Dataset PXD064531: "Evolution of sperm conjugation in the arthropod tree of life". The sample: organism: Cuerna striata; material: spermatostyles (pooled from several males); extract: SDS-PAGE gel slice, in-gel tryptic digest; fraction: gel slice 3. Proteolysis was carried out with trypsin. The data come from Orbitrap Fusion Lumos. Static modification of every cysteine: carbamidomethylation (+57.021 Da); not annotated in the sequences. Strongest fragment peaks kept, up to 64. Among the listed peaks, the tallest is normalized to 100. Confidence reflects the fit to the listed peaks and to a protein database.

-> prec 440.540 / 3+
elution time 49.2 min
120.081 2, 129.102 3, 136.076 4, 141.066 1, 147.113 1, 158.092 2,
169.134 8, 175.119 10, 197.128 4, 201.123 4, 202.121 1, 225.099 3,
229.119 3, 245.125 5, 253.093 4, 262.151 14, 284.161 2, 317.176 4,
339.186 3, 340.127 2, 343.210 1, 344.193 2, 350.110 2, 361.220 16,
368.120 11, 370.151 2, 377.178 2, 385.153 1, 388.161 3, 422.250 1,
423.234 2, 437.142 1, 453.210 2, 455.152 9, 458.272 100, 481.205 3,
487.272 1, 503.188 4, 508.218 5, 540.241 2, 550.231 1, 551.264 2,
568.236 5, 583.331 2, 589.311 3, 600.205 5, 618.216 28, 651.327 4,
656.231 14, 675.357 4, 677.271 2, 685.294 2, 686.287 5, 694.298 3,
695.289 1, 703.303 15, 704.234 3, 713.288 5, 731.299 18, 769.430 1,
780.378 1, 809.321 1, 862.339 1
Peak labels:
458.272,y4
618.216,b5
731.299,b6
361.220,y3
703.303,a6
262.151,y2
368.120,int(HDD)
175.119,y1
455.152,int(SHDD)
169.134,int(PV-28)
600.205,b5-18
713.288,b6-18
245.125,y2-17
197.128,int(PV)
136.076,imm. Y
503.188,b4
201.123,int(DL-28)
253.093,int(HD)
481.205,int(HDDL)
589.311,y5
225.099,int(SH)
388.161,b3
229.119,int(DL)
340.127,int(SHD)
370.151,b3-18
158.092,y1-17
284.161,int(PVS)
344.193,y3-17
343.210,y3-18
862.339,b7
Proposed peptide: YSHDDLMPVSR, 99%
Modifications: none
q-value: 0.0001
Neutral mass: 1318.598 Da
Residues the ladder does not order: Y1-H3
Likely interfering peptide: ADWMDSR, charge 2, m/z 440.68; its peaks: y3 377.178, y4 508.218, y5 694.298, y6 809.321